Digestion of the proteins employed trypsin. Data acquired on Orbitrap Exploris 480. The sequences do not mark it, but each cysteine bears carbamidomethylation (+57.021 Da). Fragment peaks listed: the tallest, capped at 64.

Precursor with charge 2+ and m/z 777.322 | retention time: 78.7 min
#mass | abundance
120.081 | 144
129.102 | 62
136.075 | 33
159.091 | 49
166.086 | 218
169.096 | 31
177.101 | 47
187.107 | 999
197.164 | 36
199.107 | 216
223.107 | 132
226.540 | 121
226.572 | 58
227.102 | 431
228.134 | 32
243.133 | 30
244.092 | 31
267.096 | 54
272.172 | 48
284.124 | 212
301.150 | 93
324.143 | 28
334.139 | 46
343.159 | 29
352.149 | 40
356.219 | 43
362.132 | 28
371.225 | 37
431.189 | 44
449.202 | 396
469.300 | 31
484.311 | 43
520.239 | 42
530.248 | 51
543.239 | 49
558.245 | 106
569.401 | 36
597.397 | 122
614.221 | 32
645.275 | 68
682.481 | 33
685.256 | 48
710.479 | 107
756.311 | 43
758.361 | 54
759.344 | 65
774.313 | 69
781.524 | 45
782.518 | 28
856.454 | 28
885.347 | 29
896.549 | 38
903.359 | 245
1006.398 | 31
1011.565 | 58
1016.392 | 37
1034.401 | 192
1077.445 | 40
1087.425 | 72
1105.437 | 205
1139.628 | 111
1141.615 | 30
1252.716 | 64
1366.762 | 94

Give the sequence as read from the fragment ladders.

With m/z 777.322 and charge 2+, the precursor has a neutral mass of 1552.629 Da.

y-ion ladder, read starting at the C-terminus, from H2O plus a proton (19.018):
y1 166.086: +147.068 = F
y2 223.107: +57.021 = G
y3 352.149: +129.042 = E
y4 449.202: +97.053 = P
y5 520.239: +71.037 = A
Whole peptide (MH+) minus the last y ion: 1033.40 = an unread stretch

b ions: N-terminus first, starting mass one proton (1.007):
b? 558.245: +557.238 = an unread stretch
b? 645.275: +87.030 = S
b? 774.313: +129.038 = E
b? 903.359: +129.046 = E
b? 1034.401: +131.042 = M
b? 1105.437: +71.036 = A

Reading, N- to C-terminus: [557.238 Da]SEEMAPEGF (unresolved stretches are given as masses).

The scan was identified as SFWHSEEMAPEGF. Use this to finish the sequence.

Gap 557.238 -> SFWH (557.239)
Calculated mass 1552.629 Da; observed 1552.629 Da.

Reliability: high, 99%
What each peak is: 449.202 y4; 903.359 b7; 166.086 y1; 284.124 int. PEG; 1105.437 b9; 1034.401 b8; 120.081 immonium F; 223.107 y2; 558.245 b4; 1087.425 b9-H2O; 774.313 b6; 645.275 b5; 530.248 a4; 159.091 immonium W; 334.139 y3-H2O; 431.189 y4-H2O; 756.311 b6-H2O; 520.239 y5; 352.149 y3; 1077.445 a9; 1016.392 b8-H2O; 885.347 b7-H2O